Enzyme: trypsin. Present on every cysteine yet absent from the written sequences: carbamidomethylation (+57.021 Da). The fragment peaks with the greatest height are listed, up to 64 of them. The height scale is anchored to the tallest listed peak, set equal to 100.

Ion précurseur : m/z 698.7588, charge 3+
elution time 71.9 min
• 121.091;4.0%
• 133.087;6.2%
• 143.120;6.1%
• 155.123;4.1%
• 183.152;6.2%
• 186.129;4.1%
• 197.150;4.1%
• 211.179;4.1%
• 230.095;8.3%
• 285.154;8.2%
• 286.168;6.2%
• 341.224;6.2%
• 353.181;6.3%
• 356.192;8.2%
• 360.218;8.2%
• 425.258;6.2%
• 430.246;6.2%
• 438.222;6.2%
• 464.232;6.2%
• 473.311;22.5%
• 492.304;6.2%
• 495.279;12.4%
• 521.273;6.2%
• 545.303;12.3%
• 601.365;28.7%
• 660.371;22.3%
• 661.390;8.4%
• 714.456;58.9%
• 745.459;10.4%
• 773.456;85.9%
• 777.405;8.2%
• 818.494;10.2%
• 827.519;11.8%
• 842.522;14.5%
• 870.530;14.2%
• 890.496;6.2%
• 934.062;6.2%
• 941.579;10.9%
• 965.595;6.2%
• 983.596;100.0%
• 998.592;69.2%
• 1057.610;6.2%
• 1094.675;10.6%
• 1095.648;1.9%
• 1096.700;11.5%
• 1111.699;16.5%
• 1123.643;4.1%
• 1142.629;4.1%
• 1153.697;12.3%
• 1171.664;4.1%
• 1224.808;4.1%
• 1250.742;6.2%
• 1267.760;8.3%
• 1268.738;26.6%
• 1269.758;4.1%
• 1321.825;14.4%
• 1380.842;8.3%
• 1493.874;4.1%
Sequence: LPPGPTPLPIIGNILQINVK
ID confidence: 0.98
PTMs: none
Formula: C99H168N24O25
Matched intensity: 70%
Bonds covered: 10 of 19
Stretches of unproven order: L1-P7, P9-I10, N18-K20
Fragment matches: a2 (183.15); int. IGN (285.15); int. PGPT (353.18); int. QIN (356.19); y3 (360.22); y4 (473.31); b6-H2O (545.30); y5 (601.37); b7 (660.37); y6 (714.46); a8 (745.46); b8 (773.46); y7 (827.52); y18-NH3^2+ (934.06); y8 (941.58); b10-H2O (965.60); b10 (983.60); y9 (998.59); y10-NH3 (1094.68); y10 (1111.70); b12 (1153.70); b13 (1267.76); y12 (1321.83); b14 (1380.84)